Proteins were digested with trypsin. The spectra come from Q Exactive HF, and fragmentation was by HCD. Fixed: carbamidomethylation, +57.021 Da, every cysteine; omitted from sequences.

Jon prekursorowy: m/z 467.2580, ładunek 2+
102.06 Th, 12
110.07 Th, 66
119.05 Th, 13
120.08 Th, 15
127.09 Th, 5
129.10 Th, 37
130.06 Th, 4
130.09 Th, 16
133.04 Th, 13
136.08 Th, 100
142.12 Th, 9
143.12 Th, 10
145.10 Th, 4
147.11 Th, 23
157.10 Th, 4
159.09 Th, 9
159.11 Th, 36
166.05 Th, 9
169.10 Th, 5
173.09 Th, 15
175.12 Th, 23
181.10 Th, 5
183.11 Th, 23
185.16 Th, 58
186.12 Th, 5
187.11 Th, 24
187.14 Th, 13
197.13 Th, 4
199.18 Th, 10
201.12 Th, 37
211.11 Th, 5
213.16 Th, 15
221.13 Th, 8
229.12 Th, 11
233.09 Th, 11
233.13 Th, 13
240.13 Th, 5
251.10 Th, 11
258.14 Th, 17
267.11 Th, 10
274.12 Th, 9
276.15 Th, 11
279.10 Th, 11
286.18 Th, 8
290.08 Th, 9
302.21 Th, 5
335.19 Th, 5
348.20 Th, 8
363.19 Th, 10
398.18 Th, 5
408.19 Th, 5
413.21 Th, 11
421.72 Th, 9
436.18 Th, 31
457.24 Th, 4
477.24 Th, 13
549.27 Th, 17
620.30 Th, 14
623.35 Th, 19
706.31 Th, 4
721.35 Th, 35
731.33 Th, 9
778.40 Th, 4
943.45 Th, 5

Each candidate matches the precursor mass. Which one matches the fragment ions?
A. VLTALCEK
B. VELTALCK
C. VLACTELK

A - VLTALCEK.

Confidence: 99%
Identified fragments:
| m/z | ion |
|---|---|
| 147.11 | y1 |
| 276.15 | y2 |
| 436.18 | y3 |
| 549.27 | y4 |
| 620.30 | y5 |
| 721.35 | y6 |
| 213.16 | b2 |
| 129.10 | y1-H2O |
| 130.09 | y1-NH3 |
| 258.14 | y2-H2O |
| 185.16 | a2 |
| 286.18 | int(LTA) |
| 102.06 | Imm-E |
| 133.04 | Imm-C(cam) |